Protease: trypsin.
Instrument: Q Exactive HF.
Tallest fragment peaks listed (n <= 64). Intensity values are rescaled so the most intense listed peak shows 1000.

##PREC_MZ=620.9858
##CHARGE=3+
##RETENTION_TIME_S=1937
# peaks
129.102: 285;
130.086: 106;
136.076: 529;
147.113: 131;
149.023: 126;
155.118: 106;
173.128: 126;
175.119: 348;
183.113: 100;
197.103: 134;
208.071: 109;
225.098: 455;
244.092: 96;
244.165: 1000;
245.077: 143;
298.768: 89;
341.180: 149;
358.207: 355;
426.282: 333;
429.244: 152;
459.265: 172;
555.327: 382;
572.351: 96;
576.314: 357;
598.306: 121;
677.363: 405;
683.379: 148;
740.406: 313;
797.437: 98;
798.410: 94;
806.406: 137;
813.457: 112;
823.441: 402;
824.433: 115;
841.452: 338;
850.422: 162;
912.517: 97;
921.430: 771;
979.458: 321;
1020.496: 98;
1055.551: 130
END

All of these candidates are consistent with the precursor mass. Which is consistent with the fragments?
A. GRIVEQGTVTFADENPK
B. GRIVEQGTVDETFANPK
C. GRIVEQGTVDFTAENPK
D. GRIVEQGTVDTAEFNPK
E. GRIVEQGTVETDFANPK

Option B. b and y ions matched in the spectrum: 10 for A, 15 for B, 12 for C, 12 for D and 12 for E.

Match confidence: 0.99
Matched peaks:
m/z 147.113: y1+ +K
m/z 244.165: y2+ +P
m/z 358.207: y3+ +N
m/z 429.244: y4+ +A
m/z 576.314: y5+ +F
m/z 677.363: y6+ +T
m/z 806.406: y7+ +E
m/z 921.430: y8+ +D
m/z 1020.496: y9+ +V
m/z 426.282: b4+
m/z 555.327: b5+ +E
m/z 683.379: b6+ +Q
m/z 740.406: b7+ +G
m/z 841.452: b8+ +T
m/z 1055.551: b10+ +VD
m/z 129.102: y1-H2O+
m/z 130.086: y1-NH3+
m/z 341.180: y3-NH3+
m/z 197.103: b2-NH3+
m/z 823.441: b8-H2O+
m/z 824.433: b8-NH3+
m/z 813.457: a8+
m/z 245.077: DE internal